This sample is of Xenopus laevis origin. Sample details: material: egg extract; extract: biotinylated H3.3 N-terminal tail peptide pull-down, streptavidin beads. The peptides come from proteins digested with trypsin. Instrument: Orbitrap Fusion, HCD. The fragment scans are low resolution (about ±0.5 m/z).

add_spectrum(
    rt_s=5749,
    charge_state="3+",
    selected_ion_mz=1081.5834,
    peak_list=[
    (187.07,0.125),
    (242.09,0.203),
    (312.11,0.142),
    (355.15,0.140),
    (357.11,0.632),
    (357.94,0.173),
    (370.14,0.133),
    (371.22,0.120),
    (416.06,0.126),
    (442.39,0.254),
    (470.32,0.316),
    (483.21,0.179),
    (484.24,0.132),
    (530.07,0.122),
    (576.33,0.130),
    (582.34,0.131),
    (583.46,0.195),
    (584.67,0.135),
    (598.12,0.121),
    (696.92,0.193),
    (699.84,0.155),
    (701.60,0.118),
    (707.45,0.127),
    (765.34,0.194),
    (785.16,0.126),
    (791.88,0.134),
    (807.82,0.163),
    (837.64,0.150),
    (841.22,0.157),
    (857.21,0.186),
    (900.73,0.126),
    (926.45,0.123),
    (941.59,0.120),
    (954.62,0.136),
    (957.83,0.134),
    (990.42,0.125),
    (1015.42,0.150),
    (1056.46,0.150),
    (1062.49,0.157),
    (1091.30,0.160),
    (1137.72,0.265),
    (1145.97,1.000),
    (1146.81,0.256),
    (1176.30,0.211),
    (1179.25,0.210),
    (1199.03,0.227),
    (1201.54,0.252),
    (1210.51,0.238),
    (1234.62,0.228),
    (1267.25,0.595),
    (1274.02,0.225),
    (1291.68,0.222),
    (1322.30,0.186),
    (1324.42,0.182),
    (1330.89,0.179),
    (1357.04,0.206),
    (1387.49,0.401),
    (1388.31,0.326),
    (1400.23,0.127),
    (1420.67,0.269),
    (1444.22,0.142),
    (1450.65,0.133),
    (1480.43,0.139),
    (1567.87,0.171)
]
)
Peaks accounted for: b3 (357.11); b3 13C (357.94); b4 (470.32); y5 (576.33); b5 (583.46); y9 (990.42); y10 (1137.72); y20++ (1145.97); y21++ (1210.51); y11 (1234.62); y12 (1291.68); y23++ (1330.89); y24++ (1387.49); y25++ (1444.22)
Best hit: VEQILQLEPQQELKFQGPFTDVVTTNLK 90%
Monoisotopic mass: 3241.7234 Da | Precursor error: +1.5 ppm | Share of listed intensity explained: 33% | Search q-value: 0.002 | Measured neutral mass: 3241.728 Da | Residues whose order the peaks leave open: V1-Q3, Q6-L7, P9-Q16, T20-V23, T24-K28